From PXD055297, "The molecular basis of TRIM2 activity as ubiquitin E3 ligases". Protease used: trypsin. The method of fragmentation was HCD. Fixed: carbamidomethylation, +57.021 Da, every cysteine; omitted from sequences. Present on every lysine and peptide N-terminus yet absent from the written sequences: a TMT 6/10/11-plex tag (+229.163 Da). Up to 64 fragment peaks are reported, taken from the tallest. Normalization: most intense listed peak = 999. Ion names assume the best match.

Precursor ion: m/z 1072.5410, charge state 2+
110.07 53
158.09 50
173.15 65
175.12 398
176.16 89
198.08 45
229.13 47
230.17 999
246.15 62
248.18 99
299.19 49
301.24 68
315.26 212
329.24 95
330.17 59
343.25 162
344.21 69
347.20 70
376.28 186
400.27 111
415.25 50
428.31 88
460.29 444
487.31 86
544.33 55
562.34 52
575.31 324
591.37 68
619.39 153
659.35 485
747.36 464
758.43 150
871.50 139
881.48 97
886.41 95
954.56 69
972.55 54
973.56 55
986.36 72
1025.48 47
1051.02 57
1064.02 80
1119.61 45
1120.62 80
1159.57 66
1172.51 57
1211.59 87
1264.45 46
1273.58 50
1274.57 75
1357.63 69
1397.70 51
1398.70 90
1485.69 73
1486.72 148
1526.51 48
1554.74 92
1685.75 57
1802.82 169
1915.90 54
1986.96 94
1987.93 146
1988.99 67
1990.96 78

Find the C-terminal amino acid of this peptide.
Arginine, written R.

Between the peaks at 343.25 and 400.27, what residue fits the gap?
It works out to 57.02, which fits glycine (G) (residue mass 57.02).

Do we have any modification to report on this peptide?
No, none.

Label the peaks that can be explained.
  175.12 y1
  246.15 y2
  347.20 y3
  460.29 y4
  575.31 y5
  747.36 y7
  1172.51 y10
  1273.58 y11
  343.25 b1
  400.27 b2
  487.31 b3
  544.33 b4
  659.35 b5
  758.43 b6
  871.50 b7
  972.55 b8
  1119.61 b9
  1397.70 b11
  158.09 y1-NH3
  229.13 y2-NH3
  330.17 y3-NH3
  315.26 a1
  1064.02 precursor-NH3 2+
  230.17 whole tag
  973.56 b8 isotope
  1274.57 y11 isotope

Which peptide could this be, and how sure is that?
IGSGDVLTFYDGDDLTAR (almost certain)

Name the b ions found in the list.
b1, b2, b3, b4, b5, b6, b7, b8, b9 and b11.